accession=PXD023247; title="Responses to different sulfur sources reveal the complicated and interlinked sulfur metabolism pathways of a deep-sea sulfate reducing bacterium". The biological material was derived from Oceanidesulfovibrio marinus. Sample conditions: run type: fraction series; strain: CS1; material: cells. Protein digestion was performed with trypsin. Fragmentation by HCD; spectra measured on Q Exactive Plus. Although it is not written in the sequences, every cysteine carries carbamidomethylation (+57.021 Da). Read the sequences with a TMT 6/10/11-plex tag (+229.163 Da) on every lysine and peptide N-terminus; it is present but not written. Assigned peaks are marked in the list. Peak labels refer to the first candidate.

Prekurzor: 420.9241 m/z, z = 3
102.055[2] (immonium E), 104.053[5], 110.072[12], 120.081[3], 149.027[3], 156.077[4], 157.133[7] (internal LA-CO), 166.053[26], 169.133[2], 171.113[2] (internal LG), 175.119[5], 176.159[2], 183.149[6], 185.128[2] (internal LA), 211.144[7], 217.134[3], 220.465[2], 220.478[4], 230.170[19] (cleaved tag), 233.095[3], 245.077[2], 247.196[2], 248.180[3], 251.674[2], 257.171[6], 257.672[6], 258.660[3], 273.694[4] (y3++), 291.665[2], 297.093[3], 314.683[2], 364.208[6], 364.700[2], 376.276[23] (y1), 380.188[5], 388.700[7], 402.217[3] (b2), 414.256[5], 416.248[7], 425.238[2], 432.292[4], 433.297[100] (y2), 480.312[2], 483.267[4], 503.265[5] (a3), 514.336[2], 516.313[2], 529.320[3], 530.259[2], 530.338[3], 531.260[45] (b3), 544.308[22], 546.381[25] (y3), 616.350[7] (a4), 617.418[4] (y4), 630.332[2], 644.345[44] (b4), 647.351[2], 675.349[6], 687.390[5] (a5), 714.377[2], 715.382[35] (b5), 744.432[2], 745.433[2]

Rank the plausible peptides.
DGELALGK (confidence 0.98)

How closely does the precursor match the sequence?
theoretical_mz=420.9236; error=+1.1 ppm.

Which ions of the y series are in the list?
y1, y2, y3 and y4.

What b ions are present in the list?
b2, b3, b4 and b5.

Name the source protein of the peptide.
DNA-directed RNA polymerase subunit beta (rpoB, A0ABX6NLD5), residues 791 to 798.